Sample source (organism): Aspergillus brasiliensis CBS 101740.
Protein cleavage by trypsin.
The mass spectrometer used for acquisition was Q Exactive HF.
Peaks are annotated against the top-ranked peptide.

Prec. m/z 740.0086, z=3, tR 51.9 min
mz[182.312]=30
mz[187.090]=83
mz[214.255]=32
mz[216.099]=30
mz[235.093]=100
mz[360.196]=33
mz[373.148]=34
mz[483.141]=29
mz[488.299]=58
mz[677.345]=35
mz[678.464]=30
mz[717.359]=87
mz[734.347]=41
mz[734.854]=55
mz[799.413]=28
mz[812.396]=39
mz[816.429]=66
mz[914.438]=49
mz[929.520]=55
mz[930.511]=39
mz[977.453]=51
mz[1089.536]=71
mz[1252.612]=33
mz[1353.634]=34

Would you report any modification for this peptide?
Yes, list carbamidomethylation on C11.

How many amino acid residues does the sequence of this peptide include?
Residues: 19.

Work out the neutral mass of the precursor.
In daltons, 2217.004, from (m/z − 1.00728) × 3.

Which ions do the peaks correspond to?
235.093  a2
717.359  y6
1089.536  y9
816.429  y7
488.299  y4
929.520  y8
734.854  y12^2 13C
914.438  y16^2
734.347  y12^2
812.396  y14^2
677.345  y11^2
1353.634  y11
360.196  y3
1252.612  y10
216.099  internal NT
799.413  y7-17

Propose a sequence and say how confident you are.
MMQGFGVNTYC(cam)LVNDKGQR 99%